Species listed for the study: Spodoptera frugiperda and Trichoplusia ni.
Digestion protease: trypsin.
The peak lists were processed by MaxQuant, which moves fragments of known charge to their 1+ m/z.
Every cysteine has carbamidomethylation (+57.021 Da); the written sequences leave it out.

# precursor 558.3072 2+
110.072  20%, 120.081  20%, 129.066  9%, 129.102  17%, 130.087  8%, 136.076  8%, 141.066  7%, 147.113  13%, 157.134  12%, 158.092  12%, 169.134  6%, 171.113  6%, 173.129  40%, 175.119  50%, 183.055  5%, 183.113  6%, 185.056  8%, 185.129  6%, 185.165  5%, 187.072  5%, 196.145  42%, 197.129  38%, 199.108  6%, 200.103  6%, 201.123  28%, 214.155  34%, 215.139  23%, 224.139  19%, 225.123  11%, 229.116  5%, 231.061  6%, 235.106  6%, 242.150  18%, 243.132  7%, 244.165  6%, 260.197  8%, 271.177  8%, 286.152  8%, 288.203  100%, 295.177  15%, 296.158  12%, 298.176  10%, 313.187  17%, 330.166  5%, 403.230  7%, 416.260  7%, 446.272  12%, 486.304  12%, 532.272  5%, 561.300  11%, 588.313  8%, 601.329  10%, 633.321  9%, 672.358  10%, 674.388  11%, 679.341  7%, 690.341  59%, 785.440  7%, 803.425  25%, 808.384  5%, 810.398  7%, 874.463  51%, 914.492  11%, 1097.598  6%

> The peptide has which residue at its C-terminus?
Arginine, R.

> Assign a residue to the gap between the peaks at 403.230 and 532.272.
The spacing of 129.042 matches glutamate (E), whose residue mass is 129.043.

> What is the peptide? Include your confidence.
* QLALGTEDLR 99%

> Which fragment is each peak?
157.134: internal LA-CO | 158.092: y1-NH3 | 171.113: internal LG | 175.119: y1 | 185.129: internal LA | 201.123: internal DL-CO | 214.155: a2 | 224.139: b2-H2O | 225.123: b2-NH3 | 229.116: internal DL | 242.150: b2 | 271.177: y2-NH3 | 288.203: y2 | 295.177: b3-H2O | 296.158: b3-NH3 | 313.187: b3 | 403.230: y3 | 532.272: y4 | 633.321: y5 | 690.341: y6 | 803.425: y7 | 810.398: b8-H2O | 874.463: y8

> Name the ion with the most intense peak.
Assignment for m/z 288.203: y2, i.e. the last 2 residues (LR), charge 1+.

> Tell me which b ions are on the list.
b2 and b3.

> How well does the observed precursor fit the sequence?
The error is +1.4 ppm, given a calculated m/z of 558.3064.